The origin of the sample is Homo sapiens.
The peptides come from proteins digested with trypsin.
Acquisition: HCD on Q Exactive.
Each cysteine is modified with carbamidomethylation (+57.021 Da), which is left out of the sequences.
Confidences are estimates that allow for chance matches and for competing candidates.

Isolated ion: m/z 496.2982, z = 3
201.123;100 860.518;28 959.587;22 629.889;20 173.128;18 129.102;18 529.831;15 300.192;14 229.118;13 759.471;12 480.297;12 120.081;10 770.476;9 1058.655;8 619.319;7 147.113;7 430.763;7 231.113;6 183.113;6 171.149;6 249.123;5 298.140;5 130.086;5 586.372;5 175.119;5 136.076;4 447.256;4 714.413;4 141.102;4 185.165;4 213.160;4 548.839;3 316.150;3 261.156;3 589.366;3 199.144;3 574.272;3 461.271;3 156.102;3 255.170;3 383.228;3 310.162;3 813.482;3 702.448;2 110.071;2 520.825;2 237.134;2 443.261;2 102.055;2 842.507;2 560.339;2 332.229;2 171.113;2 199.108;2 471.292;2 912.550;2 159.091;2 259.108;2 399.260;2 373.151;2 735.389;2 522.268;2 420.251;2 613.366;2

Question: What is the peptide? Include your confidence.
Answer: DLSLVVTGLKEGKK (firm)

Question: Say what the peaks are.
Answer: 102.055 immonium E; 129.102 y1-18; 130.086 y1-17; 147.113 y1; 171.113 int. GL; 171.149 int. VV-28; 185.165 int. LV-28; 199.144 int. VV; 201.123 a2; 213.160 int. LV; 229.118 b2; 298.140 b3-18; 300.192 int. SLV; 316.150 b3; 332.229 y3; 399.260 int. SLVV; 430.763 y8(2+); 443.261 y4-18; 461.271 y4; 471.292 y9-18(2+); 480.297 y9(2+); 520.825 y10-18(2+); 529.831 y10(2+); 586.372 y11(2+); 589.366 y5; 629.889 y12(2+); 702.448 y6; 759.471 y7; 842.507 y8-18; 860.518 y8; 959.587 y9; 1058.655 y10

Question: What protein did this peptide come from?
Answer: Titin (TTN, Q8WZ42), residues 19782 to 19795.

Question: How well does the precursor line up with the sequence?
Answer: Error in ppm: -2.6 (calculated m/z 496.2995).

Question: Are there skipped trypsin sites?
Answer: 2 in total, after K10 and K13.

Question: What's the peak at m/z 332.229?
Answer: m/z 332.229 is due to y3, that is, the last 3 residues (GKK), charge 1+.